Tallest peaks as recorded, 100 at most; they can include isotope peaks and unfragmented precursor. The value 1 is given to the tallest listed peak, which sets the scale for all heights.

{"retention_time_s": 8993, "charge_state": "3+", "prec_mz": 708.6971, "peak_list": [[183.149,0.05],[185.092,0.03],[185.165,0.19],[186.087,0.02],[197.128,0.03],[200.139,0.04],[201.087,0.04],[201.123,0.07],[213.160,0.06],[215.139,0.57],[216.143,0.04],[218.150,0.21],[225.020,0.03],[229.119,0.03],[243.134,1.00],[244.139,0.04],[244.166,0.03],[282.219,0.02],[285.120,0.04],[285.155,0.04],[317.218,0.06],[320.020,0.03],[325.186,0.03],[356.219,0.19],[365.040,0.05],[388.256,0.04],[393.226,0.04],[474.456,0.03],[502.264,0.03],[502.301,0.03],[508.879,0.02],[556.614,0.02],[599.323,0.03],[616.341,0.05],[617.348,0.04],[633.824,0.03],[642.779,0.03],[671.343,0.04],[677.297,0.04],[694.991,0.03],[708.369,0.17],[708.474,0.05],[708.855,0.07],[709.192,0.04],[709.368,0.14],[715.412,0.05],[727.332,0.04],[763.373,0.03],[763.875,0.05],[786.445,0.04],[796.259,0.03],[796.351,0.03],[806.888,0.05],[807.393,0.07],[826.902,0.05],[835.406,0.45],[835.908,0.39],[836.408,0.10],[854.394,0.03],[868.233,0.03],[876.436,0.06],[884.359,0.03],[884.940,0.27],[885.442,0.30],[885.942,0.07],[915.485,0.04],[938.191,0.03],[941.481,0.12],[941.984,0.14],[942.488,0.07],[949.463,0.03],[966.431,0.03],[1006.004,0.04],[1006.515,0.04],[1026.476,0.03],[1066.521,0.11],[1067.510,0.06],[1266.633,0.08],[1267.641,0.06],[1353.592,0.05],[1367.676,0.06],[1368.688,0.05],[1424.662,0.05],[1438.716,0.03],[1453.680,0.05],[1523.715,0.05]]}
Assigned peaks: y2 +AK (218.150), y3 +V (317.218), y4 +A (388.256), y5 +N (502.301), y6 +N (616.341), y7 +V (715.412), y8 +A (786.445), y9 +E (915.485), y10 +E[Cation:Na] (1066.521), y12 +SI (1266.633), y12²⁺ (633.824), y13 +T (1367.676), y14 +A (1438.716), y15²⁺ +S (763.373), y16²⁺ +S (806.888), y17²⁺ +G (835.406), y18²⁺ +V (884.940), y19²⁺ +I (941.481), y20²⁺ +E (1006.004), b2 +LE (243.134), b3 +I (356.219), y2-H2O (200.139), y2-NH3 (201.123), y6-NH3 (599.323), y17-NH3²⁺ (826.902), y18-NH3²⁺ (876.436), a2 (215.139), int(IV-CO) (185.165), int(NA) (186.087), int(EA) (201.087), int(IV) (213.160), int(AVN) (285.155), a2+i (216.143), b2+i (244.139), y6+i (617.348), y15²⁺+i (763.875), y16²⁺+i (807.393), y17²⁺+i (835.908), y17²⁺+2i (836.408), y18²⁺+i (885.442), y18²⁺+2i (885.942), y19²⁺+i (941.984), y19²⁺+2i (942.488), y12+i (1267.641), y13+i (1368.688)
Top candidate: LEIVGSSATSIEEAVNNAVAK plus a sodium ion in place of a proton (+21.982 Da), site not determined (0.90)
Protein: Dodecin (CT2229, Q8KAD4) | Taxon: Chlorobaculum tepidum

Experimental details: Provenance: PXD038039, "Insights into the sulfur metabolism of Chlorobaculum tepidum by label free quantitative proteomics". The origin of the sample is Chlorobaculum tepidum TLS. The sample: material: whole cell lysate; time: 40 hours post incubation. The sample was digested using trypsin. Acquired with HCD fragmentation.